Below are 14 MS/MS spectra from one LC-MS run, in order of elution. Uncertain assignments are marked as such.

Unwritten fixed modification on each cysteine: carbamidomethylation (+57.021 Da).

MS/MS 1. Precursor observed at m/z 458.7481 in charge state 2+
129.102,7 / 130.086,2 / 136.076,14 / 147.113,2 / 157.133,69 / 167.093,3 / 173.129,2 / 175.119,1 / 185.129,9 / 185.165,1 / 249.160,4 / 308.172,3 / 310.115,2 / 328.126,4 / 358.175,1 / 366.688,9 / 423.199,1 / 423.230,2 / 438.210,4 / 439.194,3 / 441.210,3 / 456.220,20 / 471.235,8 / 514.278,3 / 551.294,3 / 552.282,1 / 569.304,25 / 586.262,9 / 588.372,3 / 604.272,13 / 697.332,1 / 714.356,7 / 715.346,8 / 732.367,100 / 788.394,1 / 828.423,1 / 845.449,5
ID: no reliable match

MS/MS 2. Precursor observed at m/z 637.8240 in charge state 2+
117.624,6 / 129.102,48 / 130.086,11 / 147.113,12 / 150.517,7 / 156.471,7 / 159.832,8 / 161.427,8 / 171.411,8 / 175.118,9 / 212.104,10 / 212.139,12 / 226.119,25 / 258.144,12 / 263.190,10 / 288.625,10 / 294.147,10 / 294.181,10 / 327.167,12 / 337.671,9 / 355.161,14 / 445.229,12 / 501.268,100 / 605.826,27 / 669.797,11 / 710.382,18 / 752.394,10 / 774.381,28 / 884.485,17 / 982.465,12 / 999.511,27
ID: no peptide assigned

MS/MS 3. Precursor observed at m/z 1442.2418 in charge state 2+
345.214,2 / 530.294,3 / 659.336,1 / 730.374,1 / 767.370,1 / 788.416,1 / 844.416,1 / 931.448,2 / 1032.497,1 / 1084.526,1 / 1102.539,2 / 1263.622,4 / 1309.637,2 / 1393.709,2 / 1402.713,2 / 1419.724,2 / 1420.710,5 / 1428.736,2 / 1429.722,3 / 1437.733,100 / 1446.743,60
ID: no peptide assigned

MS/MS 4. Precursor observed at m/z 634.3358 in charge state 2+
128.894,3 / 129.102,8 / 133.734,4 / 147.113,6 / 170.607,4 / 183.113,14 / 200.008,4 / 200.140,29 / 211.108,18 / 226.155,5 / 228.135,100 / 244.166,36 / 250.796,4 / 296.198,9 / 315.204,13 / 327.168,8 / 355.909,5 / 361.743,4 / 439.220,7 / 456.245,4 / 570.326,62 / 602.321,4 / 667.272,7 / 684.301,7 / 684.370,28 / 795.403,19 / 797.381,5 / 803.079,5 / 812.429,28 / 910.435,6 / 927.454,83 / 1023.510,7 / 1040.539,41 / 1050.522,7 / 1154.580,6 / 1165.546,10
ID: LNIKHEEQEK [likely, 80%]
Labelled peaks:
128.894,3 <none> / 129.102,8 <y1-H2O> / 133.734,4 <none> / 147.113,6 <y1> / 170.607,4 <none> / 183.113,14 <none> / 200.008,4 <none> / 200.140,29 <a2> / 211.108,18 <b2-NH3> / 226.155,5 <none> / 228.135,100 <b2> / 244.166,36 <none> / 250.796,4 <none> / 296.198,9 <none> / 315.204,13 <none> / 327.168,8 <none> / 355.909,5 <none> / 361.743,4 <none> / 439.220,7 <none> / 456.245,4 <none> / 570.326,62 <none> / 602.321,4 <none> / 667.272,7 <none> / 684.301,7 <none> / 684.370,28 <none> / 795.403,19 <none> / 797.381,5 <none> / 803.079,5 <none> / 812.429,28 <none> / 910.435,6 <y7-NH3> / 927.454,83 <y7> / 1023.510,7 <y8-NH3> / 1040.539,41 <y8> / 1050.522,7 <none> / 1154.580,6 <y9> / 1165.546,10 <none>

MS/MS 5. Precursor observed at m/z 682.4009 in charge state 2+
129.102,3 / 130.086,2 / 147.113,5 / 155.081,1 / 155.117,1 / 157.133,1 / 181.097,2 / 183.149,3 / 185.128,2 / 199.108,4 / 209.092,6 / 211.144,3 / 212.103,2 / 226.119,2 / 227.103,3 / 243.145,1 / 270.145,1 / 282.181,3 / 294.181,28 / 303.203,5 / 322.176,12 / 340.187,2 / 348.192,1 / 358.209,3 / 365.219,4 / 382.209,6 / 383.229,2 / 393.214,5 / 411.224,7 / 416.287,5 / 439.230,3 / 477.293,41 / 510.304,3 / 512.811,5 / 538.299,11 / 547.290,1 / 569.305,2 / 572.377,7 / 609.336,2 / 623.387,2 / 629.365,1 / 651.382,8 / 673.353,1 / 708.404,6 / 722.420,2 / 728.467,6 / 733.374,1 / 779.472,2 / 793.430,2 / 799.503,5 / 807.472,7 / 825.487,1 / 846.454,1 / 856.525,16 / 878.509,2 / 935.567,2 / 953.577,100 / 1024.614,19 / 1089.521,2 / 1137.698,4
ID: none found

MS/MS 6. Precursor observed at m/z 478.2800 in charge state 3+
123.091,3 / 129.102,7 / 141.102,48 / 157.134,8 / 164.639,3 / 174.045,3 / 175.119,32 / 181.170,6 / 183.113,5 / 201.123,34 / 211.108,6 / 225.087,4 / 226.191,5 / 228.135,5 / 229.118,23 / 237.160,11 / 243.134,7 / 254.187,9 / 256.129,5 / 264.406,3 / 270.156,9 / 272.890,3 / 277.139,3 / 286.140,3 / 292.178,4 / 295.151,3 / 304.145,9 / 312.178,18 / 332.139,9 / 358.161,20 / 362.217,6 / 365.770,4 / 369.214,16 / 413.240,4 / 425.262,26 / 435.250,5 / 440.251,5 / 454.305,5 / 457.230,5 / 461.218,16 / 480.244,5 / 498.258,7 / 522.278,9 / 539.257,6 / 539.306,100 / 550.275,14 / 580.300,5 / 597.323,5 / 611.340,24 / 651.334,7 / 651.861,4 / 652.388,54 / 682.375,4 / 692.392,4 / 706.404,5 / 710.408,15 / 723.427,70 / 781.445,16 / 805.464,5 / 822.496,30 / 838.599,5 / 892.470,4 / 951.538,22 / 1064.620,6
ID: not identified

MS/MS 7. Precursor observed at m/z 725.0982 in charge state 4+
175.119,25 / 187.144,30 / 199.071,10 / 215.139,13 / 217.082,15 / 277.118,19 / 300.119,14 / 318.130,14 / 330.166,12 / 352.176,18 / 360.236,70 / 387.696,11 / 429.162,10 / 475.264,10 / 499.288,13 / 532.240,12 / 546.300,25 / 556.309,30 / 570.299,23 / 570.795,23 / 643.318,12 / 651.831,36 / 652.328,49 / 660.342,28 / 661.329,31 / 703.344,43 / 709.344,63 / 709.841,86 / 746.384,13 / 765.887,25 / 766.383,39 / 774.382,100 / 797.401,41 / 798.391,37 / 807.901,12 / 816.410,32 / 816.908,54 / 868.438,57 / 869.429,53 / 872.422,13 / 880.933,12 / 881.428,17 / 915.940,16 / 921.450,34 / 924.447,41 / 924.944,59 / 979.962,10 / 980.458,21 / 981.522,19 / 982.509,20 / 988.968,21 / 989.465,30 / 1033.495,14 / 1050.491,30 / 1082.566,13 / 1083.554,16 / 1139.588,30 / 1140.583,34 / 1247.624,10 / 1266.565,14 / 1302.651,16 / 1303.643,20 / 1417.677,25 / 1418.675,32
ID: unidentified

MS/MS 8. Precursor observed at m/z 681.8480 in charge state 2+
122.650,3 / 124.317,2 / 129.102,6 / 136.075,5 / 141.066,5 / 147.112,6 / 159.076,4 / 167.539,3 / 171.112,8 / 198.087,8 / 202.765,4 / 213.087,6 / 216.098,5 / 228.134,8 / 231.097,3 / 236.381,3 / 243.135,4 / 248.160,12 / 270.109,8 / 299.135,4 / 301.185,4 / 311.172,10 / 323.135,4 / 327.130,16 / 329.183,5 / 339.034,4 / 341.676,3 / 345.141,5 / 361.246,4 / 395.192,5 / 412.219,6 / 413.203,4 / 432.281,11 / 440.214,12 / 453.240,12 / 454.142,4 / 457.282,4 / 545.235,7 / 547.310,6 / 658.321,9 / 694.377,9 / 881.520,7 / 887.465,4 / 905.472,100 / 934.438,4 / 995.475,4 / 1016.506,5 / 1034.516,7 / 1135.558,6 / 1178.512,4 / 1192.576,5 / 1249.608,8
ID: none found

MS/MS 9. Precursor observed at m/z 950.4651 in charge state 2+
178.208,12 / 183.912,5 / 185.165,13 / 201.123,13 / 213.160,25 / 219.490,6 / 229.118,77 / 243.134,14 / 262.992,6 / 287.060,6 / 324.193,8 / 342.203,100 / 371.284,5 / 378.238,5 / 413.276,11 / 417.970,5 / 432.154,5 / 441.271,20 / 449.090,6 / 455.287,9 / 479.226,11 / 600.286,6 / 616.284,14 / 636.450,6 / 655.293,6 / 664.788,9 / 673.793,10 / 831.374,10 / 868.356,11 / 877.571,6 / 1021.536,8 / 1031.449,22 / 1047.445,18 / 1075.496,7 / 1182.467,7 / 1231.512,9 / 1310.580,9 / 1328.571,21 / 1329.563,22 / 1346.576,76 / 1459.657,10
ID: no reliable match

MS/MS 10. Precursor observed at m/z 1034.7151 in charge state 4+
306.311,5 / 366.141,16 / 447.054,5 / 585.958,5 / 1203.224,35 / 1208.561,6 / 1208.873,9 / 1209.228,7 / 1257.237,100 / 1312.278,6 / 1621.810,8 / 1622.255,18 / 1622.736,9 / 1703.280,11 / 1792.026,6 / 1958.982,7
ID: unknown

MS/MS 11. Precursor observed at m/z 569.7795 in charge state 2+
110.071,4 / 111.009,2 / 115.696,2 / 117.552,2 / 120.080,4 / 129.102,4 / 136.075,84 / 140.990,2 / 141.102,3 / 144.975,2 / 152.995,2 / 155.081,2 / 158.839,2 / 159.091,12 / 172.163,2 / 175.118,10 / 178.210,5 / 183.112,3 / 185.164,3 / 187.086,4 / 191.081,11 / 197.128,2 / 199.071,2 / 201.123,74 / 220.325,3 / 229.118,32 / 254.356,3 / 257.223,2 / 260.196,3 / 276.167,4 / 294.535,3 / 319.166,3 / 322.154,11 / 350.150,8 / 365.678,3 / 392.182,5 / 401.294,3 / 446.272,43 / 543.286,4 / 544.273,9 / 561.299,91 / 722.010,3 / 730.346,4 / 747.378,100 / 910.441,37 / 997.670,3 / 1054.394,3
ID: unassigned

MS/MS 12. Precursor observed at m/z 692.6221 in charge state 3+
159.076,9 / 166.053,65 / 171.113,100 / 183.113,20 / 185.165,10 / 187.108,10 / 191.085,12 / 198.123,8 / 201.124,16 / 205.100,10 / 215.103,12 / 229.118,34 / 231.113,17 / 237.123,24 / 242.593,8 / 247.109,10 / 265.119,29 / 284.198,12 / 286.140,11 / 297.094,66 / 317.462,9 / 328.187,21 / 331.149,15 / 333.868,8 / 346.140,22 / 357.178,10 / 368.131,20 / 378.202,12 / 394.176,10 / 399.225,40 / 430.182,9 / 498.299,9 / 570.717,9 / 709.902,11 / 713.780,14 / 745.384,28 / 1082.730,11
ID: unknown

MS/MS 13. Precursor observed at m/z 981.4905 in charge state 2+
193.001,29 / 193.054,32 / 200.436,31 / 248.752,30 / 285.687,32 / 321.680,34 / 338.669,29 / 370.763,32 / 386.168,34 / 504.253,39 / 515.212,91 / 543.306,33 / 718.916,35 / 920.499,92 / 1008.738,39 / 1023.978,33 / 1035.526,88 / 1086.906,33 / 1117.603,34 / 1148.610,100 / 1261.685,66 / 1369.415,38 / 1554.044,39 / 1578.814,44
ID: not identified

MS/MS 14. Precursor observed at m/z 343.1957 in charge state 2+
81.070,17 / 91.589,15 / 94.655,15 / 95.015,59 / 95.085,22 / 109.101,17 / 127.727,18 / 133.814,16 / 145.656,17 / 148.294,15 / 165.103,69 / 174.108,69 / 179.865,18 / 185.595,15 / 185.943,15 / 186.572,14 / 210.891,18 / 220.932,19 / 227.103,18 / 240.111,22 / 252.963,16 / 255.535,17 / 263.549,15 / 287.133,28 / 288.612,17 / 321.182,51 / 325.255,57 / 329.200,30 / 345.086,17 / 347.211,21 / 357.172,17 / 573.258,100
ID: unknown

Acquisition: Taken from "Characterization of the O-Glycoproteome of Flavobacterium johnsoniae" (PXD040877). The sample under study is from Flavobacterium johnsoniae UW101. The sample: strain: UW101; extract: SDS-PAGE gel bands, trypsin digest. Protein digestion was performed with trypsin. What were the spectra measured on? Orbitrap Fusion Lumos.